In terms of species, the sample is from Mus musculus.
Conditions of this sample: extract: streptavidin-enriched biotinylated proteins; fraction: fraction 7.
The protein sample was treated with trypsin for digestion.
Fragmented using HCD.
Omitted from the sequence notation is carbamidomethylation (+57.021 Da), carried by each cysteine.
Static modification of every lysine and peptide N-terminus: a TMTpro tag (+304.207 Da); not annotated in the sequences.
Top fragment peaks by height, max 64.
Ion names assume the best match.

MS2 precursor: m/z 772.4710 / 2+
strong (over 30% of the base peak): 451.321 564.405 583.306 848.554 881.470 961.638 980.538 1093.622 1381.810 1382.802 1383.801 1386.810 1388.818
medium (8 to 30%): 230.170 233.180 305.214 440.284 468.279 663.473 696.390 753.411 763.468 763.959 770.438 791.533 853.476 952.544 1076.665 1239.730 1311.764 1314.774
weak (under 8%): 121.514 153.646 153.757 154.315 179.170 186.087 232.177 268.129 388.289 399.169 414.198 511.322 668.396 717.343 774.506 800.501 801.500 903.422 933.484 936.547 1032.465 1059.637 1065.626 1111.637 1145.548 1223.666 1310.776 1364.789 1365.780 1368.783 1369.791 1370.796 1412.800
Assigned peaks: 583.306: b2, 980.538: b6, 451.321: y1, 881.470: b5, 1093.622: b7, 564.405: y2, 961.638: y6, 848.554: y5, 1076.665: y7, 663.473: y3, 468.279: b1, 696.390: b3, 753.411: b4, 763.959: precursor-NH3(2+), 763.468: precursor-H2O(2+), 305.214: cleaved tag, 440.284: a1, 853.476: a5, 791.533: y4, 952.544: a6, 668.396: a3, 774.506: y4-NH3, 1065.626: a7, 1059.637: y7-NH3, 186.087: internal-GQ, 414.198: internal-DLGQ
Sequence: YDLGQVIK
Estimated confidence: high
From protein: CaM kinase-like vesicle-associated protein (Camkv, Q3UHL1)
Taxon: Mus musculus
Measured neutral mass: 1542.927 Da
Residues the ladder does not order: none